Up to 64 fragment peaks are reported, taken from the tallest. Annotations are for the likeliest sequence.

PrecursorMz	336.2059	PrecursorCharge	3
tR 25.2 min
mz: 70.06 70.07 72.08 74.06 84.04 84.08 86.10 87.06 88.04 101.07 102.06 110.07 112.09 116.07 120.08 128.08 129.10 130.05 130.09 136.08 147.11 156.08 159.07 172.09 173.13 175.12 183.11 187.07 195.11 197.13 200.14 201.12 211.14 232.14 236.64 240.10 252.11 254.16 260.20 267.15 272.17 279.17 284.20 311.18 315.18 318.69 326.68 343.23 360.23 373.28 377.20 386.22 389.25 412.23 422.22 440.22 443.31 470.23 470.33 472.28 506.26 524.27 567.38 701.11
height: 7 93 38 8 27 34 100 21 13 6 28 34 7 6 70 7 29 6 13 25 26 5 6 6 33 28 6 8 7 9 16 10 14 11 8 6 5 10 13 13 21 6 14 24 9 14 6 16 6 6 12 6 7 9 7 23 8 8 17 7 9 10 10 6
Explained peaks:
147.11	y1+ +K
74.06	y1++
260.20	y2+ +I
373.28	y3+ +L
470.33	y4+ +P
567.38	y5+ +P
284.20	y5++
254.16	b2+ +RP
311.18	b3+ +G
440.22	b4+ +E
129.10	y1-H2O+
130.09	y1-NH3+
422.22	b4-H2O+
412.23	a4+
70.07	immonium P
84.04	immonium E-H2O
84.08	immonium K-NH3
86.10	immonium L/I
102.06	immonium E
112.09	immonium R-NH3
Peptide: RPGEPPLIK (firm)
Molecular formula: C46H79N13O12; Precursor error: -1.2 ppm; Backbone bonds with an ion: 7 of 8; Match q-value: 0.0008; From protein: 25/26-hydroxycholesterol 7alpha-hydroxylase (CYP7B1, E1BAX6); Taxon: Bos taurus; Neutral mass: 1005.596 Da; Order not shown by the fragments: R1-P2

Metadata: The sample was sourced from Bos taurus. Sample details: strain: German Holstein; material: kidney cortex and medulla; medium: total mixed ration, 15% crude protein. The proteins had been digested by trypsin. Instrument = Q Exactive HF.